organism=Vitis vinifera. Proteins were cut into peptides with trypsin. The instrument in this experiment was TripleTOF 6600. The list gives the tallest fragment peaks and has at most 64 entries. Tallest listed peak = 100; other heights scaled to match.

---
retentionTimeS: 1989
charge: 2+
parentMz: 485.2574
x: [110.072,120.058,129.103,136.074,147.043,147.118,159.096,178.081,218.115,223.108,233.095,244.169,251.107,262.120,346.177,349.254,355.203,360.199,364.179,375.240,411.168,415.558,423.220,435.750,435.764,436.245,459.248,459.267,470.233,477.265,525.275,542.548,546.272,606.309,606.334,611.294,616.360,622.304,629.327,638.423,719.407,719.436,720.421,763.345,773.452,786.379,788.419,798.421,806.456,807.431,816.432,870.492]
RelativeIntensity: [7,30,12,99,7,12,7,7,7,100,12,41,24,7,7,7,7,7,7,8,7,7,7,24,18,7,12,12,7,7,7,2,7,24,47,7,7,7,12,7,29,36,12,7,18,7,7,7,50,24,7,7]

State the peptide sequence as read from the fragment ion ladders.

In neutral form, the 2+ precursor at m/z 485.2574 has a mass of 968.500 Da.

Series: y; read from: C-terminus; start: water plus a proton (19.018):
y1 147.118: +128.100 = K
y2 244.169: +97.051 = P
y4 459.248: +215.079 = a gap that may be N + T, or Q + S (this step gives no order)
y5 606.334: +147.086 = F
y6 719.407: +113.073 = L/I
y7 806.456: +87.049 = S
Remaining mass between the last y ion and MH+: 163.05 = Y

b ions, from the N-terminus, starting at a proton (1.007):
b2 251.107: +250.100 = a gap that may be S + Y (this step gives no order)
b3 364.179: +113.072 = L/I

That gives YSLF(215.079 Da)PK; these steps do not settle the rest. Read L as L or I.

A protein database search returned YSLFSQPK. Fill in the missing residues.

The gap of 215.079 is SQ, calculated 215.091.
Its calculated mass is 968.497 Da, and the precursor gives 968.500.

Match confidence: very strong, 99%
Ion assignments:
147.118 y1
244.169 y2
459.248 y4
606.334 y5
719.407 y6
360.199 y6²⁺
806.456 y7
251.107 b2
364.179 b3
129.103 y1-H2O
355.203 y3-NH3
788.419 y7-H2O
233.095 b2-H2O
346.177 b3-H2O
223.108 a2
136.074 Imm-Y
720.421 y6 iso1